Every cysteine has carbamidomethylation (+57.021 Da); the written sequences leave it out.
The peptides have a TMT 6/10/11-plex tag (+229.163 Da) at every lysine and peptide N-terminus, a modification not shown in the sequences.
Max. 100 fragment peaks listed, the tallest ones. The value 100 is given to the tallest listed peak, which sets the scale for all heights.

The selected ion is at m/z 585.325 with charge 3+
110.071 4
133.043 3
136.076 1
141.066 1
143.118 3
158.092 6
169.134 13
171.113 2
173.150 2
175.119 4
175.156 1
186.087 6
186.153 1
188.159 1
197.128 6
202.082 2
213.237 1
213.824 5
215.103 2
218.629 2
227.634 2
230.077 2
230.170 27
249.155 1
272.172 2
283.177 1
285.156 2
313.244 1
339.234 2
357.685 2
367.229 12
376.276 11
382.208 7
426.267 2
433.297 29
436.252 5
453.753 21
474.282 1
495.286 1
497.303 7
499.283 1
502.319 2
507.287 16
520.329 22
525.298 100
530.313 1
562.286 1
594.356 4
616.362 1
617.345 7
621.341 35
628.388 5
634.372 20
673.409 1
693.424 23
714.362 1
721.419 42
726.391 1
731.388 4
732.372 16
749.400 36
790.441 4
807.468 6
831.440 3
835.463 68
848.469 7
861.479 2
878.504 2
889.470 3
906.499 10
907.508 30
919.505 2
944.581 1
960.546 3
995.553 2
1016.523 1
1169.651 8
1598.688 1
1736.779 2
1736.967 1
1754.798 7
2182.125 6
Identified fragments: 376.28 y1, 433.30 y2, 520.33 y3, 634.37 y4, 749.40 y5, 848.47 y6, 919.51 y7, 367.23 b1, 227.63 b2++, 525.30 b3, 721.42 b5, 835.46 b6, 906.50 b7, 453.75 b7++, 502.32 y3-H2O, 616.36 y4-H2O, 617.35 y4-NH3, 731.39 y5-H2O, 732.37 y5-NH3, 831.44 y6-NH3, 1016.52 y8-NH3, 436.25 b2-H2O, 218.63 b2-H2O++, 507.29 b3-H2O, 889.47 b7-NH3, 339.23 a1, 426.27 a2, 497.30 a3, 693.42 a5, 807.47 a6, 878.50 a7, 143.12 internal AV-CO, 158.09 internal NA-CO, 169.13 internal PV-CO, 171.11 internal AV, 186.09 internal NA, 197.13 internal PV, 202.08 internal NS, 215.10 internal VD, 230.08 internal DN, 285.16 internal VNA, 382.21 internal APVN, 110.07 immonium H, 230.17 whole tag
Plausible peptides:
  HSAPVNAVDNSGK [high, 99%]
Mods: only the fixed ones | Monoisotopic mass: 1752.9524 Da | Intensity explained: 79% | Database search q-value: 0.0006 | Taxon: Homo sapiens | Observed mass: 1752.953 Da

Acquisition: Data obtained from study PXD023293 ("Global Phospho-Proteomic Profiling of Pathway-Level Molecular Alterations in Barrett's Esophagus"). Organism(s): Homo sapiens. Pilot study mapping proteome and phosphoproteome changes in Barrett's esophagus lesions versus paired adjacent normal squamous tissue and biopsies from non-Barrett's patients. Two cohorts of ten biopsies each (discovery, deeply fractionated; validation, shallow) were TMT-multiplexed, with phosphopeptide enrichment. Sample conditions: material: esophageal biopsy; multiplexed: Barrett's esophagus, paired adjacent normal and non-Barrett's control biopsies. Proteolysis was carried out with trypsin. The instrument in this experiment was Q Exactive HF-X. Where isotope peaks gave a fragment's charge, it was converted to its singly charged m/z.